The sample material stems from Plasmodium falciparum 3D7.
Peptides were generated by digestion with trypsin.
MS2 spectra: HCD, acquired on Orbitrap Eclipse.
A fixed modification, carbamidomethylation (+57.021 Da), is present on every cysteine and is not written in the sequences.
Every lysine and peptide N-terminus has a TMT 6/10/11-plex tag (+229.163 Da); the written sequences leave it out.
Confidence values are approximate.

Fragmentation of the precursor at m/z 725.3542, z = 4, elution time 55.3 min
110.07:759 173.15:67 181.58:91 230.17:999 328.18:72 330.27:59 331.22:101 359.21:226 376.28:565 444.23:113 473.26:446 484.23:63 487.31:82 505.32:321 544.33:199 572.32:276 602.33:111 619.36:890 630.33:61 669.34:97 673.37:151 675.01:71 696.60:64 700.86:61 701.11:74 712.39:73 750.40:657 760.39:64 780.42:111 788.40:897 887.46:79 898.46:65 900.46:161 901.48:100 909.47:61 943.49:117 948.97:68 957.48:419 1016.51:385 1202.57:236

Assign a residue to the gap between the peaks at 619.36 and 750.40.
That is a gap of 131.04, so it matches methionine (M) (residue mass 131.04).

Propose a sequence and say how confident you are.
ENVTDIDADKGS(+79.97)NNHMNEK, 99%

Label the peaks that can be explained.
ion	m/z
imm H	110.07
tag ion	230.17
a1	331.22
b1	359.21
y1	376.28
y5++	444.23
b2	473.26
y2-H2O	487.31
y2	505.32
a3	544.33
b3	572.32
y3-NH3	602.33
y3	619.36
b4	673.37
parent-H3PO4++++	700.86
parent-H3PO4++++ M+1	701.11
y4	750.40
b10++	780.42
b5	788.40
y5	887.46
b13-H3PO4++	900.46
b6	901.48
b14-H3PO4++	957.48
b7	1016.51
b9	1202.57

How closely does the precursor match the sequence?
The mass error is +1.4 ppm, as the calculated m/z is 725.3532.

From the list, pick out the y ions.
y1, y2, y3, y4 and y5.